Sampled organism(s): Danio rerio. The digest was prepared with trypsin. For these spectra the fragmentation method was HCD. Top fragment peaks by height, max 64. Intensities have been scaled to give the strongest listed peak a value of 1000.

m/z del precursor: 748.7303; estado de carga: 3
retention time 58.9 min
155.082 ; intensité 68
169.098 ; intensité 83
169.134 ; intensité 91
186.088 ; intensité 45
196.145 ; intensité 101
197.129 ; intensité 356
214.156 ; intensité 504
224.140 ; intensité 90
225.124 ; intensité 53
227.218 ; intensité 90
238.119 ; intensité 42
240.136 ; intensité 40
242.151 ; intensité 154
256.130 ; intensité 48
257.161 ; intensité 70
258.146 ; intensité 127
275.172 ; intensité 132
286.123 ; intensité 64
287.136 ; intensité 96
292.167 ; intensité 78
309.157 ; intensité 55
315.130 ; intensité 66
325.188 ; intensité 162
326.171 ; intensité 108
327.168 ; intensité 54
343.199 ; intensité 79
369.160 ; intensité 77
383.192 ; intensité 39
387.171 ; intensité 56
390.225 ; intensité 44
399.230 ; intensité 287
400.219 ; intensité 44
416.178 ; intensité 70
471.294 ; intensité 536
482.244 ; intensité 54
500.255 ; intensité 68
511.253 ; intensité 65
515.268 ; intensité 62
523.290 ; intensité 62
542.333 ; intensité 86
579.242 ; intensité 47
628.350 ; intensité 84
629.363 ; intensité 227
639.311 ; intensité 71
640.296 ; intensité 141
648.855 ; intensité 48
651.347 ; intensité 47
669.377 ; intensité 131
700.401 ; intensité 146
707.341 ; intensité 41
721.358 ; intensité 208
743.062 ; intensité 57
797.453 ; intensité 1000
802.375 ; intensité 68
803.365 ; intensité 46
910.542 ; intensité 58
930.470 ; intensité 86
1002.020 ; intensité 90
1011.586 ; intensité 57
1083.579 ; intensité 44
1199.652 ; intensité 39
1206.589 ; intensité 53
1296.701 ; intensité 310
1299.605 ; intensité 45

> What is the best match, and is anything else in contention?
QLTGQEYKPGMTLPASAPVQK [0.99]

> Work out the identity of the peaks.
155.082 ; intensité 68 [PG internal]
169.098 ; intensité 83 [PA internal]
169.134 ; intensité 91 [PV-CO internal]
186.088 ; intensité 45 [GQ internal]
196.145 ; intensité 101 [unknown]
197.129 ; intensité 356 [PV internal]
214.156 ; intensité 504 [a2]
224.140 ; intensité 90 [b2-H2O]
225.124 ; intensité 53 [b2-NH3]
227.218 ; intensité 90 [unknown]
238.119 ; intensité 42 [PAS-H2O internal]
240.136 ; intensité 40 [unknown]
242.151 ; intensité 154 [b2]
256.130 ; intensité 48 [PAS internal]
257.161 ; intensité 70 [y2-H2O]
258.146 ; intensité 127 [y2-NH3]
275.172 ; intensité 132 [y2]
286.123 ; intensité 64 [PGM internal]
287.136 ; intensité 96 [TGQ internal]
292.167 ; intensité 78 [YK internal]
309.157 ; intensité 55 [unknown]
315.130 ; intensité 66 [GQE internal]
325.188 ; intensité 162 [b3-H2O]
326.171 ; intensité 108 [b3-NH3]
327.168 ; intensité 54 [PASA internal]
343.199 ; intensité 79 [b3]
369.160 ; intensité 77 [unknown]
383.192 ; intensité 39 [b4-NH3]
387.171 ; intensité 56 [PGMT internal]
390.225 ; intensité 44 [y8-H2O++]
399.230 ; intensité 287 [y8++]
400.219 ; intensité 44 [b4]
416.178 ; intensité 70 [TGQE internal]
471.294 ; intensité 536 [y4]
482.244 ; intensité 54 [unknown]
500.255 ; intensité 68 [PGMTL internal]
511.253 ; intensité 65 [b5-NH3]
515.268 ; intensité 62 [unknown]
523.290 ; intensité 62 [PASAPV internal]
542.333 ; intensité 86 [y5]
579.242 ; intensité 47 [unknown]
628.350 ; intensité 84 [unknown]
629.363 ; intensité 227 [y6]
639.311 ; intensité 71 [b6-H2O]
640.296 ; intensité 141 [b6-NH3]
648.855 ; intensité 48 [y13++]
651.347 ; intensité 47 [unknown]
669.377 ; intensité 131 [unknown]
700.401 ; intensité 146 [y7]
707.341 ; intensité 41 [unknown]
721.358 ; intensité 208 [unknown]
743.062 ; intensité 57 [unknown]
797.453 ; intensité 1000 [y8]
802.375 ; intensité 68 [b7-H2O]
803.365 ; intensité 46 [b7-NH3]
910.542 ; intensité 58 [y9]
930.470 ; intensité 86 [b8-H2O]
1002.020 ; intensité 90 [y19++]
1011.586 ; intensité 57 [y10]
1083.579 ; intensité 44 [unknown]
1199.652 ; intensité 39 [y12]
1206.589 ; intensité 53 [unknown]
1296.701 ; intensité 310 [y13]
1299.605 ; intensité 45 [unknown]

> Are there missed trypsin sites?
None present.

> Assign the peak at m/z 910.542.
The ion y9 gives the peak at m/z 910.542; it corresponds to the last 9 residues (LPASAPVQK), charge 1+.